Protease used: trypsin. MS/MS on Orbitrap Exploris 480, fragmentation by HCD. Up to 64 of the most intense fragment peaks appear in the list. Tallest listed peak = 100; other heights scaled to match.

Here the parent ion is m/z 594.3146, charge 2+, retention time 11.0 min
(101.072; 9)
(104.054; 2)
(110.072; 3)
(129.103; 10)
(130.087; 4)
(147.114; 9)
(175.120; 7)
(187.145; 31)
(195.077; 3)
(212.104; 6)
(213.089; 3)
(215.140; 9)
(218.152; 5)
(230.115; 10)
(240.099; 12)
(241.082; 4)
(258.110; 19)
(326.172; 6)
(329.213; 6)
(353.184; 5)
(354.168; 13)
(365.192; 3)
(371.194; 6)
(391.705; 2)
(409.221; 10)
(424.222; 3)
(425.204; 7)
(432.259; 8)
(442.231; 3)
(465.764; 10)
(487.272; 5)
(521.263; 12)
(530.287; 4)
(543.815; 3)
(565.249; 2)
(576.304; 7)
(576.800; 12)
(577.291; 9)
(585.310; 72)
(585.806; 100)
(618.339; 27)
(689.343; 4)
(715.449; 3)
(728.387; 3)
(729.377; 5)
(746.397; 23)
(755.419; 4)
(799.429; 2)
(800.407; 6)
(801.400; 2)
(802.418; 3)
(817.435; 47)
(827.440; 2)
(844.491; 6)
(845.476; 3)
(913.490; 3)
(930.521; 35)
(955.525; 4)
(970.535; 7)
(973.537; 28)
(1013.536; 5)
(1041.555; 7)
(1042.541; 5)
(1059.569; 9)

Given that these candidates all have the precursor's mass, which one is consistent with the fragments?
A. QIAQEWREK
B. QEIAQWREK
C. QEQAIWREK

Select B (QEIAQWREK). The number of matched b and y ions is 6 for A, 14 for B and 9 for C.

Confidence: very high
Annotated peaks:
101.072: a1
129.103: y1-H2O
130.087: y1-NH3
147.114: y1
230.115: a2
240.099: b2-H2O
241.082: b2-NH3
258.110: b2
353.184: b3-H2O
354.168: b3-NH3
365.192: y5-NH3++
371.194: b3
409.221: y6++
424.222: b4-H2O
425.204: b4-NH3
432.259: y3
442.231: b4
465.764: y7++
521.263: b8++
530.287: y8++
585.310: prec-H2O++
585.806: prec-NH3++
618.339: y4
728.387: y5-H2O
729.377: y5-NH3
746.397: y5
799.429: y6-H2O
800.407: y6-NH3
817.435: y6
913.490: y7-NH3
930.521: y7
1041.555: y8-H2O
1042.541: y8-NH3
1059.569: y8